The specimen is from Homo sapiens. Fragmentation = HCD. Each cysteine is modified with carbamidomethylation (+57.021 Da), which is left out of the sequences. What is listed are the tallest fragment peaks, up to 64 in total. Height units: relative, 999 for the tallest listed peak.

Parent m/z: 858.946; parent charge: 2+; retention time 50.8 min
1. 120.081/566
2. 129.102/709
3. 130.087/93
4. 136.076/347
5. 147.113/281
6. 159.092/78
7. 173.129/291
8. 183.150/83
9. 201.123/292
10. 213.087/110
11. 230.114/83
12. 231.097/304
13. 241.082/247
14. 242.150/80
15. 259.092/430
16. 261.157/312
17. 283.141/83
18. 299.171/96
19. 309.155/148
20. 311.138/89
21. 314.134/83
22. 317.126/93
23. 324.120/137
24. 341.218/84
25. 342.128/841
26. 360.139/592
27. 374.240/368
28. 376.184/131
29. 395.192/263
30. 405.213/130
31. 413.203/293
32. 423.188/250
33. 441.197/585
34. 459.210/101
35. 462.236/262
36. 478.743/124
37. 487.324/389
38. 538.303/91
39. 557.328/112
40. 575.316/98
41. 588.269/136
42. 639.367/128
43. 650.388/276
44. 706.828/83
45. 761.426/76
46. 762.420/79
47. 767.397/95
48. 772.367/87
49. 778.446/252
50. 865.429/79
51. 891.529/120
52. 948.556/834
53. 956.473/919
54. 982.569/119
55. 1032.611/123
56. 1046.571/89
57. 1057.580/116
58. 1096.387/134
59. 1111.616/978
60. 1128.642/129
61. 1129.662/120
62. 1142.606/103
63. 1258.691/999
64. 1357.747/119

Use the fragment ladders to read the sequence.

At charge 2+, a precursor m/z of 858.946 gives a neutral mass of 1715.877 Da.

y-ion series, C-terminus onward, starting at 19.018 (water plus a proton):
y1 147.113: +128.095 = K
y2 261.157: +114.044 = N
y3 374.240: +113.083 = L/I
y4 487.324: +113.084 = L/I
y5 650.388: +163.064 = Y
y6 778.446: +128.058 = Q
y7 891.529: +113.083 = L/I
y8 948.556: +57.027 = G
y9 1111.616: +163.060 = Y
y10 1258.691: +147.075 = F
y11 1357.747: +99.056 = V
Remaining mass between the last y ion and MH+: 359.14 = a gap (residues unknown)

b series, N-terminal end first, starting from the mass of a proton (1.007):
b2 259.092: +258.085 = tentatively E + E
b3 360.139: +101.047 = T
b4 459.210: +99.071 = V

So far the sequence reads [gap 258.085]TVFYGLQYLLNK, with masses in place of the unread parts. Mass does not tell L from I, so L stands for either.

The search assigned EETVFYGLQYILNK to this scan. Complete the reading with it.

258.085: EE, 258.085 by calculation
Peptide mass: 1715.877 Da (calculated).

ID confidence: 0.99
Fragment ions: y1 at 147.113; y2 at 261.157; y3 at 374.240; y4 at 487.324; y5 at 650.388; y6 at 778.446; y7 at 891.529; y8 at 948.556; y9 at 1111.616; y10 at 1258.691; y11 at 1357.747; b2 at 259.092; b3 at 360.139; b4 at 459.210; y1-18 at 129.102; y1-17 at 130.087; y6-17 at 761.426; b2-18 at 241.082; b3-18 at 342.128; b4-18 at 441.197; b5-18 at 588.269; a2 at 231.097; int. TV-28 at 173.129; int. TV at 201.123; int. LQ at 242.150; int. GLQ at 299.171; int. FY at 311.138; int. ILN at 341.218; int. LQY at 405.213; int. YGLQ at 462.236; Imm-F at 120.081; Imm-Y at 136.076